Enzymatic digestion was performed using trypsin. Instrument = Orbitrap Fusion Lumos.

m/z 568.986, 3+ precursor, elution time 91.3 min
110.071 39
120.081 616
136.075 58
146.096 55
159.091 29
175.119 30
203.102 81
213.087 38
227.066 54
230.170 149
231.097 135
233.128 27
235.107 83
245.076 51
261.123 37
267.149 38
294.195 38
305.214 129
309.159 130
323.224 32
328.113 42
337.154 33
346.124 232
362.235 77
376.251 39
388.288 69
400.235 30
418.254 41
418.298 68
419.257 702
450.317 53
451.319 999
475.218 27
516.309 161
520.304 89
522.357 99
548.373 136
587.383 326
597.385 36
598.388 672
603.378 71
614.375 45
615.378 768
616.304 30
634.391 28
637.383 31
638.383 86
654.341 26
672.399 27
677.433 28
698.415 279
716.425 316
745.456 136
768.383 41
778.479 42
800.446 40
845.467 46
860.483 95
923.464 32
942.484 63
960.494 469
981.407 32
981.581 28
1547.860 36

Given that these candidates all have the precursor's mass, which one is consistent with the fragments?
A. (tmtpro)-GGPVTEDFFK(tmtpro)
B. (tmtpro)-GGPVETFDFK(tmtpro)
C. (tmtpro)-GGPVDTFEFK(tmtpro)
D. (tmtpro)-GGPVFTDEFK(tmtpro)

Answer: A ((tmtpro)-GGPVTEDFFK(tmtpro)).

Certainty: 0.99
Explained peaks: imm(F) 120.081; int TE-28 203.102; int TE-18 213.087; int ED-18 227.066; int TE 231.097; int ED 245.076; intact tag 305.214; int TED-18 328.113; int TED 346.124; b1 362.235; b2 419.257; y1 451.319; b3 516.309; a4 587.383; y2 598.388; b4 615.378; b5-18 698.415; b5 716.425; y3 745.456; b6 845.467; y4 860.483; b7-18 942.484; b7 960.494